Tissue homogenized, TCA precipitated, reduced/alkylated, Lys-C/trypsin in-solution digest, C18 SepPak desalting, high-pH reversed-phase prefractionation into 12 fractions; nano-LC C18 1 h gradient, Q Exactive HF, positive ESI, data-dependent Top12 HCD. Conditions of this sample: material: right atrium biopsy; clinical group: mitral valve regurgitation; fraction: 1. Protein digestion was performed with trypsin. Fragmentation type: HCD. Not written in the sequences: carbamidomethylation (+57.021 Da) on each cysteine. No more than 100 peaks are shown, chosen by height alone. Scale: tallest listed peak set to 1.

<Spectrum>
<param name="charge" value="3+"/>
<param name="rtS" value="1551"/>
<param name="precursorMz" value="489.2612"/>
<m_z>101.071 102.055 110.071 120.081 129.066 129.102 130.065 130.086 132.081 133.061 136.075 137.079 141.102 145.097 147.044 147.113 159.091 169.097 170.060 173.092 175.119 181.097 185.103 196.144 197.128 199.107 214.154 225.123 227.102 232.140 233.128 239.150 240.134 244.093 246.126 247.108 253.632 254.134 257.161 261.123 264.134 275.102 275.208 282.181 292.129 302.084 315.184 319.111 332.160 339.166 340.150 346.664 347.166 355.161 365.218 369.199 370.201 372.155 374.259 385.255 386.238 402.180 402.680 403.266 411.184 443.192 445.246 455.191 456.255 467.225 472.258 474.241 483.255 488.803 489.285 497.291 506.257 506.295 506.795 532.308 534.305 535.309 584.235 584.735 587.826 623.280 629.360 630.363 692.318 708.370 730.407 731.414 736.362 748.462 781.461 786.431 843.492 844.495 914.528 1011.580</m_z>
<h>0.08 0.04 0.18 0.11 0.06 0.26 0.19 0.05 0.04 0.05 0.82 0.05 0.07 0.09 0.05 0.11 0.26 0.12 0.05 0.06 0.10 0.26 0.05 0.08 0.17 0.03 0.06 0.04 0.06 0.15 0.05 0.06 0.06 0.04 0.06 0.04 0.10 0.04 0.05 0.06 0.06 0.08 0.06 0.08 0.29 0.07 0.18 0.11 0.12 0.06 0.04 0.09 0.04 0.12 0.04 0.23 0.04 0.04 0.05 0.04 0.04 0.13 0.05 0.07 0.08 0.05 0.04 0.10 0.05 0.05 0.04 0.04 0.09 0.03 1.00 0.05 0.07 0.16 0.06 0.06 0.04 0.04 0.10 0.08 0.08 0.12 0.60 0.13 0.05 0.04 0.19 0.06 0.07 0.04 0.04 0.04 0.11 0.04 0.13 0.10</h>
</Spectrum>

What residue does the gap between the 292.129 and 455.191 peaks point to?
Gap: 163.062 | Match: tyrosine (Y) | Residue mass: 163.063

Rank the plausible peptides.
YQYPALTPEQKK - 0.99

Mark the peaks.
y_1 = 147.113, y_2 = 275.208, y_3 = 403.266, y_4 = 532.308, y_5 = 629.360, y_5²⁺ = 315.184, y_6 = 730.407, y_7 = 843.492, y_8 = 914.528, y_9 = 1011.580, y_9²⁺ = 506.295, y_10²⁺ = 587.826, b_2 = 292.129, b_3 = 455.191, b_5 = 623.280, b_6 = 736.362, y_1-H2O = 129.102, y_1-NH3 = 130.086, y_3-H2O = 385.255, y_3-NH3 = 386.238, y_9-H2O²⁺ = 497.291, b_2-NH3 = 275.102, a_2 = 264.134, a_6 = 708.370, precursor-H2O³⁺ = 483.255, internal PAL = 282.181, internal YPA = 332.160, internal PEQ = 355.161, internal YPAL = 445.246, imm. Q = 101.071, imm. E = 102.055, imm. Y = 136.075, imm. Y M+1 = 137.079, y_9²⁺ M+1 = 506.795, y_5 M+1 = 630.363, y_6 M+1 = 731.414, y_7 M+1 = 844.495

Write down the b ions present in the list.
b2, b3, b5 and b6.

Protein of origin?
Fructose-bisphosphate aldolase A (ALDOA, P04075), residues 3 to 14.

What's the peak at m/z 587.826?
m/z 587.826 is assigned as y_10²⁺, that is, the last 10 residues (YPALTPEQKK), charge 2+.

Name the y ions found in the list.
y1, y2, y3, y4, y5, y6, y7, y8, y9 and y10.